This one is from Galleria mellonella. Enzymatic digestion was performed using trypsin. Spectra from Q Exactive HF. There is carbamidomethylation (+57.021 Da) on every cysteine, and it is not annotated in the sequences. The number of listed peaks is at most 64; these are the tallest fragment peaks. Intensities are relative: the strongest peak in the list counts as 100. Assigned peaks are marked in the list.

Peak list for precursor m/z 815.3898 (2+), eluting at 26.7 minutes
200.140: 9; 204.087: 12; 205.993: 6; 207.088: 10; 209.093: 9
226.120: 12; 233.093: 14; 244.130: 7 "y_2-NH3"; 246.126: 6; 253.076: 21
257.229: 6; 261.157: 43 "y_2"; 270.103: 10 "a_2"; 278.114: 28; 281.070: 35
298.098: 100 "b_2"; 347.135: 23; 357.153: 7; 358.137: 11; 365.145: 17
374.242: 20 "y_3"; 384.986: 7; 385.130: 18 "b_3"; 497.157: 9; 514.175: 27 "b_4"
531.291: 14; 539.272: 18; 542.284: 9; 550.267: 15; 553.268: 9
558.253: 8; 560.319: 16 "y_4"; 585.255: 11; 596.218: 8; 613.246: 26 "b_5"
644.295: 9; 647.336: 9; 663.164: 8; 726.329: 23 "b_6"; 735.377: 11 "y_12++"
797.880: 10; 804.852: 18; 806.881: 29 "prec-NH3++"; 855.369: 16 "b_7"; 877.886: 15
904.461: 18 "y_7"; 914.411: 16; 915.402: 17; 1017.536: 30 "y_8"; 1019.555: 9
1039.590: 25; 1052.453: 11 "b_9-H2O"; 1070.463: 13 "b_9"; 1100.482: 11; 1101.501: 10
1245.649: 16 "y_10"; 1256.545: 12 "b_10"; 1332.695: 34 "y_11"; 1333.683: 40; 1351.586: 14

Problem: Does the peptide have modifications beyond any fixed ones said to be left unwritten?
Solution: No modification to report.

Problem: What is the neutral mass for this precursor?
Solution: (m/z − 1.00728) × 2 = 1628.765 Da.

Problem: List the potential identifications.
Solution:
  CHSEVIEQSWLNK, confident, 99%

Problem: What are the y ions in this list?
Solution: y2, y3, y4, y7, y8, y10, y11 and y12.

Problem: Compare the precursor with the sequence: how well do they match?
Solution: The theoretical value, m/z 815.3881, yields a relative error of +2.1 ppm.

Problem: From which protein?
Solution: LOW QUALITY PROTEIN: uncharacterized protein LOC113519879 (LOC113519879, A0ABM3MZ11), residues 819 to 831.

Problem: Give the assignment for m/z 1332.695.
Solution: At m/z 1332.695: y_11, corresponding to the last 11 residues (SEVIEQSWLNK), charge 1+.